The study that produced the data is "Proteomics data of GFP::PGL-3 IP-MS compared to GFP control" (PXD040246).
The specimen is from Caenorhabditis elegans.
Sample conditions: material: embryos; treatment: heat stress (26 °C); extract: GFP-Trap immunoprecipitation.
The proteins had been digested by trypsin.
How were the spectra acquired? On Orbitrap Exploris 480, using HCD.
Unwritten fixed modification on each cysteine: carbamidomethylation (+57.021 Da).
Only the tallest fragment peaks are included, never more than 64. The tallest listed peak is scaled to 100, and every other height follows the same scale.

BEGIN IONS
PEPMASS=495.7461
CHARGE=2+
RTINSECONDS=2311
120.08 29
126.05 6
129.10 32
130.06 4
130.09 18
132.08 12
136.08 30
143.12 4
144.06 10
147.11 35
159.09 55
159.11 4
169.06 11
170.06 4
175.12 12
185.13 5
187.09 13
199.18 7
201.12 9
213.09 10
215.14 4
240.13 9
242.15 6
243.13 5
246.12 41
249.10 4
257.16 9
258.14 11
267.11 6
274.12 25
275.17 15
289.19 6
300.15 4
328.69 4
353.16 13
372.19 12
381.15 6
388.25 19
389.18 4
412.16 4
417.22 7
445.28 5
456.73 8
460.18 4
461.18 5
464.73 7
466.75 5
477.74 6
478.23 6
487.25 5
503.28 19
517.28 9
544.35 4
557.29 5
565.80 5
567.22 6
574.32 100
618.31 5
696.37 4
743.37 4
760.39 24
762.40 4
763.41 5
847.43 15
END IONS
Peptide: (ac)-TSWADIQK
Estimated confidence: very high
Modified residues: acetylation on the N-terminus
Chemical formula: C44H67N11O15
Precursor error: -4.2 ppm
Intensity explained: 61%
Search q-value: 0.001
From protein: E3 UFM1-protein ligase 1 homolog (ufl-1, Q17750)
Protein's organism: Caenorhabditis elegans
Order not fixed by the main ion series: none
Matched peaks: 574.32 y5, 159.09 imm(W), 246.12 internal-SW-CO, 147.11 y1, 129.10 y1-H2O, 274.12 internal-SW, 760.39 y6, 503.28 y4, 388.25 y3, 130.09 y1-NH3, 847.43 y7, 275.17 y2, 372.19 y6-NH3 2+, 258.14 y2-NH3, 213.09 b2-H2O, 144.06 b1, 257.16 y2-H2O, 242.15 internal-IQ, 557.29 y5-NH3, 460.18 internal-SWAD, 389.18 a3, 300.15 internal-ADI, 743.37 y6-NH3